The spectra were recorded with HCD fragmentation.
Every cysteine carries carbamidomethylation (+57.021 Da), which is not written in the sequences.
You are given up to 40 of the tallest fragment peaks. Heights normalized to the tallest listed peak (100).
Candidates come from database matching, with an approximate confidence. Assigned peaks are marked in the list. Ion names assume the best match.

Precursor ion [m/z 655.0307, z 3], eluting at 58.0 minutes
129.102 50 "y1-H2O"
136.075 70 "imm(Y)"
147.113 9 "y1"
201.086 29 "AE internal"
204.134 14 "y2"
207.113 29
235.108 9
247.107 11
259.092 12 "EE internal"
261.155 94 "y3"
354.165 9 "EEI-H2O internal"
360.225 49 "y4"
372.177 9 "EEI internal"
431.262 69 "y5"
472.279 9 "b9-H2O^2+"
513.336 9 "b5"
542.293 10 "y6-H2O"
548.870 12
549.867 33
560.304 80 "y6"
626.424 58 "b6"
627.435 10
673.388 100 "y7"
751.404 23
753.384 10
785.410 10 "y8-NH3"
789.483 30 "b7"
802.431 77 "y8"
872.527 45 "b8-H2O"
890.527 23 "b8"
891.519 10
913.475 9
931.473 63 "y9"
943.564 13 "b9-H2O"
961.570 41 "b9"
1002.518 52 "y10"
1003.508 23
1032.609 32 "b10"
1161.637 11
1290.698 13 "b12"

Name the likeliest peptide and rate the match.
- KLLGTIYTAAEEIEAVGGK (confident, 99%)

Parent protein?
Hydroxysteroid dehydrogenase-like protein 2 (HSDL2, Q6YN16), residues 49 to 67.